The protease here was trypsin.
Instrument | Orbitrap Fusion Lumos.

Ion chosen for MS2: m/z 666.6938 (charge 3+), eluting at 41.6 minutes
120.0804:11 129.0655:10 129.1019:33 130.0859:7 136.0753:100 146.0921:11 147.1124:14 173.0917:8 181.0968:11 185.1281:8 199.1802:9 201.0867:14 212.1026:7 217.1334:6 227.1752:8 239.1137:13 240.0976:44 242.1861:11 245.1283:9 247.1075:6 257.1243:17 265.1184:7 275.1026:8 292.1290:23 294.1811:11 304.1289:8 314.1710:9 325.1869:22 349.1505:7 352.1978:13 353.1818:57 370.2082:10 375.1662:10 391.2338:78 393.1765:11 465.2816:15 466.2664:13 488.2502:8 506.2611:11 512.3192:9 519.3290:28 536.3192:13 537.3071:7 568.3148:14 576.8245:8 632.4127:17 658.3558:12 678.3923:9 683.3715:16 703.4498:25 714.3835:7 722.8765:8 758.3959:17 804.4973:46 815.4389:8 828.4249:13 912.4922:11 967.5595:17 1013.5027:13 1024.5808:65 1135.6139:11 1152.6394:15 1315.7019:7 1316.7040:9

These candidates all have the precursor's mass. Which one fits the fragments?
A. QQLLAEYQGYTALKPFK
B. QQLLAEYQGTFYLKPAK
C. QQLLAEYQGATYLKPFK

QQLLAEYQGYTALKPFK, choice A.

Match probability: 99%
Matched peaks: 120.0804 is F immonium, 129.1019 is y1-18, 130.0859 is y1-17, 136.0753 is Y immonium, 147.1124 is y1, 173.0917 is int(TA), 185.1281 is int(LA), 199.1802 is int(LL-28), 201.0867 is int(AE), 217.1334 is int(PF-28), 227.1752 is int(LL), 239.1137 is b2-18, 240.0976 is b2-17, 242.1861 is int(LK), 245.1283 is int(PF), 247.1075 is int(YT-18), 257.1243 is b2, 265.1184 is int(YT), 292.1290 is int(YQ), 294.1811 is y2, 314.1710 is int(LAE), 349.1505 is int(YQG), 352.1978 is b3-18, 353.1818 is b3-17, 370.2082 is b3, 391.2338 is y3, 393.1765 is int(GYTA), 465.2816 is b4-18, 466.2664 is b4-17, 519.3290 is y4, 536.3192 is b5-18, 537.3071 is b5-17, 568.3148 is y10-17^2, 576.8245 is y10^2, 632.4127 is y5, 658.3558 is y11^2, 683.3715 is b6, 703.4498 is y6, 722.8765 is y12^2, 758.3959 is y13^2, 804.4973 is y7, 828.4249 is b7-18, 967.5595 is y8, 1013.5027 is b9-18, 1024.5808 is y9, 1135.6139 is y10-17, 1152.6394 is y10, 1315.7019 is y11, 1316.7040 is y11 iso1